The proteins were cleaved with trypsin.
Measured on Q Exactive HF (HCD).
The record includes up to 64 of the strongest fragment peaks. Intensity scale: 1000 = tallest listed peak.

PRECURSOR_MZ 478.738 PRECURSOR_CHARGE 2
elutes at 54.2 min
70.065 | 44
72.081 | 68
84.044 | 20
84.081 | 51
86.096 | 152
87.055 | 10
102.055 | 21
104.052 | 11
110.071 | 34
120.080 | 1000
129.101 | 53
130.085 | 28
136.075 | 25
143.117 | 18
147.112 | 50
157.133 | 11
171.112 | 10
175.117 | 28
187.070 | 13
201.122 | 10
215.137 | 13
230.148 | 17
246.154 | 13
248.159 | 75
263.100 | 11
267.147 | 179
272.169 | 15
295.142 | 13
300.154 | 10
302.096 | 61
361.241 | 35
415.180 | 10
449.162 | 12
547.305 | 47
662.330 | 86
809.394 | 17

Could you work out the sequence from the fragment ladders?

The precursor has m/z 478.738 and charge 2+, which gives a neutral mass of 955.461 Da.

y ladder, read from the C-terminal end, beginning with water plus a proton (19.018):
y1 147.112: +128.094 = K
y2 248.159: +101.047 = T
y3 361.241: +113.082 = L/I
y(n) 547.305: +186.064 = a gap (could be W, or A + D, or E + G, in either order)
y(n) 662.330: +115.025 = D
y(n) 809.394: +147.064 = F
Step from the final y ion to the whole peptide (MH+): 147.07 = F

Sequence with mass gaps: FFD(186.064 Da)LTK. Read L as L or I.

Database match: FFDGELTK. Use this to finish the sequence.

- GE: calculated 186.064, observed 186.064
Total: 955.465 Da calculated, 955.461 Da from the precursor.

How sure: very high, 99%
Assigned peaks: [(147.112, "y1"), (248.159, "y2"), (361.241, "y3"), (547.305, "y5"), (662.330, "y6"), (809.394, "y7"), (295.142, "b2"), (129.101, "y1-H2O"), (130.085, "y1-NH3"), (230.148, "y2-H2O"), (267.147, "a2"), (187.070, "internal GE"), (215.137, "internal LT"), (263.100, "internal FD"), (300.154, "internal GEL"), (302.096, "internal DGE"), (415.180, "internal DGEL"), (449.162, "internal FDGE"), (84.044, "imm E-H2O"), (84.081, "imm K-NH3"), (86.096, "imm L/I"), (102.055, "imm E"), (120.080, "imm F")]